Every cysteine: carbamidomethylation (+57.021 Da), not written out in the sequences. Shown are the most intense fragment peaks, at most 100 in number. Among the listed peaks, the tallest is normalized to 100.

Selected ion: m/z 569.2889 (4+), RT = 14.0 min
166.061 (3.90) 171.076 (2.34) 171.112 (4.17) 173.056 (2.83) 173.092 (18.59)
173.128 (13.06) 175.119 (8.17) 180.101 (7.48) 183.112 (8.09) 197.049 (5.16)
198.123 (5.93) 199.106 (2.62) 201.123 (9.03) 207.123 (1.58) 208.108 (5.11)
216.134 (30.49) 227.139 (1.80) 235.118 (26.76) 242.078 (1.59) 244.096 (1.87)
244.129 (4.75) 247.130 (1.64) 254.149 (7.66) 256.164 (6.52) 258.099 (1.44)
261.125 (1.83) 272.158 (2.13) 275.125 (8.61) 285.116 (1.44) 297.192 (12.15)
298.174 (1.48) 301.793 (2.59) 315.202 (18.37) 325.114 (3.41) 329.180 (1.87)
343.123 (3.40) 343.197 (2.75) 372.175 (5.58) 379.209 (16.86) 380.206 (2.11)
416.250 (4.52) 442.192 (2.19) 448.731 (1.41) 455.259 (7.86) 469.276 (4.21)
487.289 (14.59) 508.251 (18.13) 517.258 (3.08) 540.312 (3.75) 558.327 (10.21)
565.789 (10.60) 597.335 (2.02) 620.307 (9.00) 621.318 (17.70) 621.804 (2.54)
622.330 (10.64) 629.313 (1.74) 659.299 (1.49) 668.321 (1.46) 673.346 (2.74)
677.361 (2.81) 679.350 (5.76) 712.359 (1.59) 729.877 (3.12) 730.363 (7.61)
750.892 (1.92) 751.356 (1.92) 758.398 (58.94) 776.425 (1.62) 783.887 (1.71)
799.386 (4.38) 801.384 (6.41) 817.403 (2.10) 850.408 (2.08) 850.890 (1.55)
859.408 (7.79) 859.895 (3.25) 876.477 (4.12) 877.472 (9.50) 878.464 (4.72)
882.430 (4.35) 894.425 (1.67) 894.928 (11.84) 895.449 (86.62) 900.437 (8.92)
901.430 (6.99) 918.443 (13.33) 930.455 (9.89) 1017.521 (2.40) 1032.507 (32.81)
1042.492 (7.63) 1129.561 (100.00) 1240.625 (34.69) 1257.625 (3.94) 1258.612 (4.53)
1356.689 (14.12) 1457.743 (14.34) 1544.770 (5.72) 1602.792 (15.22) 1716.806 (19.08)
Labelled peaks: 173.056 -> int N(+0.98)G, 173.092 -> int TA, 173.128 -> int VT-CO, 175.119 -> y1+, 183.112 -> int VT-H2O, 198.123 -> b2-H2O+, 199.106 -> b2-NH3+, 201.123 -> int VT, 207.123 -> int PH-CO, 216.134 -> b2+, 235.118 -> int PH, 244.129 -> int TAA, 247.130 -> int HH-CO, 254.149 -> int VTA-H2O, 272.158 -> int VTA, 275.125 -> int HH, 297.192 -> b3-H2O+, 298.174 -> b3-NH3+, 315.202 -> b3+, 329.180 -> int TVQ, 343.197 -> int VTAA, 372.175 -> int PHH, 379.209 -> y3+, 416.250 -> b4+, 469.276 -> b5-H2O+, 487.289 -> b5+, 508.251 -> y4+, 540.312 -> b6-H2O+, 558.327 -> b6+, 620.307 -> y17+++, 629.313 -> y10++, 673.346 -> b7+, 712.359 -> b8-H2O+, 730.363 -> b8+, 758.398 -> y6+, 799.386 -> b9-H2O+, 817.403 -> b9+, 850.408 -> y15-NH3++, 894.425 -> y16++, 895.449 -> y7+, 900.437 -> b10-H2O+, 901.430 -> b10-NH3+, 918.443 -> b10+, 1017.521 -> b11+, 1032.507 -> y8+, 1129.561 -> y9+, 1257.625 -> y10+, 1356.689 -> y11+, 1457.743 -> y12+, 1544.770 -> y13+, 1716.806 -> y15+
Peptide candidates:
1) SKVTAAN(+0.98)GSTVQPHHHLEGFR | 98%
Molecular formula: C98H152N32O31; Calculated mass: 2273.1301 Da; Precursor error: -1.6 ppm; Explained intensity: 72%; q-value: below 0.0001; Protein: Catalase (SMACR_04557, A0A8S8ZIV8); Residues: 622-642; Residues the ladder does not order: S1-K2, H16-L17, G19-F20

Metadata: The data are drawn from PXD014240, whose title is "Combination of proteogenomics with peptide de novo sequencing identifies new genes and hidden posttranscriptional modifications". organism=Sordaria macrospora. The sample: strain: R19027 (wild type); genotype: wild type; genome: PRJNA391581; material: mycelium; time: 7 days; medium: BMM liquid medium; method: trypsin digestion, pH 8. Digestion was done with trypsin.